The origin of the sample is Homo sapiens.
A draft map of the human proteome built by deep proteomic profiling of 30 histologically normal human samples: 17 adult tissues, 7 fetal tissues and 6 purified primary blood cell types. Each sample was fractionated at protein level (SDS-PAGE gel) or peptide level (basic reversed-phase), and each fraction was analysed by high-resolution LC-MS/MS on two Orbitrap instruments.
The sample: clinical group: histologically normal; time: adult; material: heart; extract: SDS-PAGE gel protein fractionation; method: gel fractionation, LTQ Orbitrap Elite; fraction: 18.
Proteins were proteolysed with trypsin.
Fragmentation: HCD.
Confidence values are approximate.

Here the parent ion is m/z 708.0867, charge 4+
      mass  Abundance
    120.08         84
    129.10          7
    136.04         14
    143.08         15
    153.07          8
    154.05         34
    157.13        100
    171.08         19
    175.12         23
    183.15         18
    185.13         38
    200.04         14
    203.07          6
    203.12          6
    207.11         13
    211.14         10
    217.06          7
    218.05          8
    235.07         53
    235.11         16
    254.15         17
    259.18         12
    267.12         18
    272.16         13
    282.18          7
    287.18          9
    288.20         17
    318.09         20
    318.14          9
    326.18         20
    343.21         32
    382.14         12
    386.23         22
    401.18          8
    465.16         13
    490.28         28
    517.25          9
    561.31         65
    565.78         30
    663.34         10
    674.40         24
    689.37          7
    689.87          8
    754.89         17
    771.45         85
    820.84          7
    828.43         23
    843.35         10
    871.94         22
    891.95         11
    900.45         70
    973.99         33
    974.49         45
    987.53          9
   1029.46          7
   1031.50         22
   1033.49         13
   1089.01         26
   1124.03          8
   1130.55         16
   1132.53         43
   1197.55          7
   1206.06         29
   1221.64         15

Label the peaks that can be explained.
* 175.12 = y(1) +R
* 343.21 = y(3) +PA
* 490.28 = y(4) +F
* 561.31 = y(5) +A
* 674.40 = y(6) +L
* 771.45 = y(7) +P
* 386.23 = y(7) 2+
* 987.53 = y(9) +SE
* 1221.64 = y(11) +PH
* 689.37 = y(12) 2+ +R
* 754.89 = y(13) 2+ +M
* 828.43 = y(14) 2+ +F
* 871.94 = y(15) 2+ +S
* 900.45 = y(16) 2+ +G
* 973.99 = y(17) 2+ +F
* 1031.50 = y(18) 2+ +D
* 1089.01 = y(19) 2+ +D
* 1132.53 = y(20) 2+ +S
* 1206.06 = y(21) 2+ +F
* 185.13 = b(2) +AL
* 272.16 = b(3) +S
* 326.18 = y(3)-NH3
* 891.95 = y(16)-NH3 2+
* 1124.03 = y(20)-NH3 2+
* 1197.55 = y(21)-NH3 2+
* 254.15 = b(3)-H2O
* 401.18 = b(4)-H2O
* 157.13 = a(2)
* 183.15 = internal PL-CO
* 203.07 = internal SD
* 207.11 = internal FS-CO
* 211.14 = internal PL
* 217.06 = internal SM(ox)-H2O
* 235.07 = internal SM(ox)
* 235.11 = internal FS
* 282.18 = internal PLA
* 318.09 = internal SDD
* 382.14 = internal SM(ox)F
* 465.16 = internal FSDD
* 120.08 = imm. F
* 689.87 = y(12) 2+ isotope
* 974.49 = y(17) 2+ isotope

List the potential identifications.
ALSM(ox)FSDDFGSFMRPHSEPLAFPAR
Conf.: very strong

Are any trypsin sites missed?
No, none.

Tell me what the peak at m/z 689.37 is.
The ion at m/z 689.37 is y(12) 2+, corresponding to the last 12 residues (RPHSEPLAFPAR), charge 2+.